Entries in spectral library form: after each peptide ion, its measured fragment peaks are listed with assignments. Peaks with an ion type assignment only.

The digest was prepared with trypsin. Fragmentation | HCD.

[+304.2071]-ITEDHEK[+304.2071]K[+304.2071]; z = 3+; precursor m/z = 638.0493
- 110.072[175] imm H
- 305.215[999] cleaved tag
- 390.304[244] a1
- 418.299[510] b1
- 442.315[101] y2++
- 451.321[477] y1
- 506.838[102] y3++
- 519.347[110] b2
- 575.366[553] y4++
- 620.395[135] a3
- 648.390[145] b3
- 747.926[228] y7++
- 763.417[752] b4
- 883.622[93] y2
- 900.476[159] b5
- 1029.519[198] b6
Match probability: 0.99

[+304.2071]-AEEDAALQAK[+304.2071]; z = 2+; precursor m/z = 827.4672
- 101.071[73] imm Q
- 305.215[518] cleaved tag
- 348.257[162] a1
- 376.252[431] b1
- 451.320[862] y1
- 477.300[71] a2
- 505.295[298] b2
- 522.358[702] y2
- 633.388[177] y3-NH3
- 634.338[204] b3
- 650.417[476] y3
- 749.364[913] b4
- 763.501[413] y4
- 792.405[69] a5
- 818.471[86] precursor-H2O++
- 818.970[106] precursor-H2O++ iso1
- 820.401[583] b5
- 834.536[198] y5
- 891.438[999] b6
- 905.574[349] y6
- 976.533[102] a7
- 1004.523[651] b7
- 1020.597[102] y7
- 1104.581[67] a8
- 1132.582[509] b8
- 1149.647[105] y8
- 1203.616[200] b9
- 1278.685[112] y9
Match probability: 0.99

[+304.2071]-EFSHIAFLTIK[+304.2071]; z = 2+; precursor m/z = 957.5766
- 110.072[74] imm H
- 120.082[75] imm F
- 305.215[260] cleaved tag
- 406.263[62] a1
- 434.257[412] b1
- 451.321[941] y1
- 459.757[79] b5++
- 495.274[105] b6++
- 553.335[80] a2
- 564.405[357] y2
- 568.809[63] b7++
- 581.326[193] b2
- 640.367[53] a3
- 650.351[78] b3-H2O
- 665.452[401] y3
- 666.872[52] b9-H2O++
- 668.358[327] b3
- 777.423[327] a4
- 778.536[268] y4
- 787.405[133] b4-H2O
- 805.417[999] b4
- 890.507[158] a5
- 918.502[553] b5
- 925.603[208] y5
- 989.539[496] b6
- 996.642[443] y6
- 1108.616[98] a7
- 1109.722[124] y7
- 1136.606[461] b7
- 1221.696[71] a8
- 1246.792[90] y8
- 1249.692[270] b8
- 1332.731[236] b9-H2O
- 1350.743[98] b9
- 1445.818[94] b10-H2O
- 1480.888[47] y10
Match probability: 0.99

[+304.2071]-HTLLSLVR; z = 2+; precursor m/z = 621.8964
- 110.072[483] imm H
- 112.087[73] imm R-NH3
- 158.093[128] y1-NH3
- 175.119[999] y1
- 257.161[157] y2-NH3
- 274.188[93] y2
- 305.215[239] cleaved tag
- 385.248[155] b4++
- 387.272[131] y3
- 414.279[186] a1
- 419.759[518] b5-H2O++
- 428.764[205] b5++
- 442.274[294] b1
- 474.304[137] y4
- 525.312[67] b2-H2O
- 543.322[197] b2
- 587.389[115] y5
- 612.892[117] precursor-H2O++
- 656.406[232] b3
- 700.472[151] y6
- 769.491[135] b4
- 801.520[441] y7
- 838.511[145] b5-H2O
- 856.522[130] b5
- 951.595[84] b6-H2O
- 969.604[62] b6
Match probability: 0.99